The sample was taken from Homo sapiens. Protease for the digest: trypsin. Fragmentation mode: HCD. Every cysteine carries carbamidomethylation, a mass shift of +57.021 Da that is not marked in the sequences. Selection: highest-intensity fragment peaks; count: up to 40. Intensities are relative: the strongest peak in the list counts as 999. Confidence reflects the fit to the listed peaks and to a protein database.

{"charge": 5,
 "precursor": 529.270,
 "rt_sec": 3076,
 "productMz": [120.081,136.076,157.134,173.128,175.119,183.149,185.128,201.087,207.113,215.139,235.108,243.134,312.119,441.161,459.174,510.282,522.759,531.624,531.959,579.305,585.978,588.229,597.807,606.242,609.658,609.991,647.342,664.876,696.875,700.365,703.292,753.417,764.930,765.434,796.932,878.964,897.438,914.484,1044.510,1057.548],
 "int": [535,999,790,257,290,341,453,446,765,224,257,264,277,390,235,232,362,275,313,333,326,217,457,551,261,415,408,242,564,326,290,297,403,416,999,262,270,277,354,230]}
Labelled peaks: 175.119 is y1 +R | 1057.548 is y8 | 597.807 is y9²⁺ +H | 647.342 is y10²⁺ +V | 696.875 is y11²⁺ +V | 753.417 is y12²⁺ +I | 796.932 is y13²⁺ +S | 531.624 is y13³⁺ | 585.978 is y14³⁺ +Y | 609.658 is y15³⁺ +A | 459.174 is b4 | 606.242 is b5 +F | 703.292 is b6 +P | 664.876 is y11-CH4SO²⁺ | 764.930 is y13-CH4SO²⁺ | 312.119 is b3-H2O | 441.161 is b4-H2O | 588.229 is b5-H2O | 157.134 is int IA-CO | 185.128 is int IA | 201.087 is int EA | 207.113 is int AY-CO | 215.139 is int IE-CO | 235.108 is int AY | 243.134 is int IE | 120.081 is imm(F) | 136.076 is imm(Y) | 531.959 is y13³⁺ iso1 | 609.991 is y15³⁺ iso1 | 765.434 is y13-CH4SO²⁺ iso1
Candidates:
  EEAEFPIAYSIVVHHKIEM(+15.99)LDR, 0.99
PTMs: oxidation on M19 | Elemental formula: C119H184N30O36S | Intensity explained: 81% | Cleavages seen: 12 of 21 | Protein: Beta-1,3-galactosyl-O-glycosyl-glycoprotein beta-1,6-N-acetylglucosaminyltransferase (GCNT1, Q02742) | Position in protein: 117-138 | Precursor neutral mass: 2641.314 Da | Order taken from the database: E1-E4, H15-D21